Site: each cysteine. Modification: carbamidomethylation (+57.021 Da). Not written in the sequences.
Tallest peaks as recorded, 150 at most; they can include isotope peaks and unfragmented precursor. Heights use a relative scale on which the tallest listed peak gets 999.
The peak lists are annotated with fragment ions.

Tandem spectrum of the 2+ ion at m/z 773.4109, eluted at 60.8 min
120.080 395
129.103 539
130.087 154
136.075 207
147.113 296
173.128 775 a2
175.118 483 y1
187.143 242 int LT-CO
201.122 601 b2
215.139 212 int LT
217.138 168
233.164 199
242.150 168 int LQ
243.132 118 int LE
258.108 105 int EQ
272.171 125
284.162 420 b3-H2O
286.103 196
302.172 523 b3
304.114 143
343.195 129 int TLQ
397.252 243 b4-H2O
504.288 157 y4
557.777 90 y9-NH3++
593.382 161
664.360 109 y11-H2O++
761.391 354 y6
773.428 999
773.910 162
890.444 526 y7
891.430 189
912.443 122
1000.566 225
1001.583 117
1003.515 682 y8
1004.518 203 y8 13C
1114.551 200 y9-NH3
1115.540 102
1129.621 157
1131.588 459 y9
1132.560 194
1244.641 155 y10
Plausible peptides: {"SLTLQLEQESNKR": "99%"}
Monoisotopic mass: 1544.8158 Da; Matched intensity: 59%; Bond coverage: 8 of 12; Source protein: Rho-associated protein kinase 1 (Rock1, Q63644); Measured neutral mass: 1544.807 Da; Residues whose order the peaks leave open: S1-L2, Q8-E9, S10-K12

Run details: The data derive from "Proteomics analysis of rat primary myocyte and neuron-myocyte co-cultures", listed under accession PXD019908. Sample organism: Rattus norvegicus. Digestion of the proteins employed trypsin. Instrument of acquisition: Q Exactive.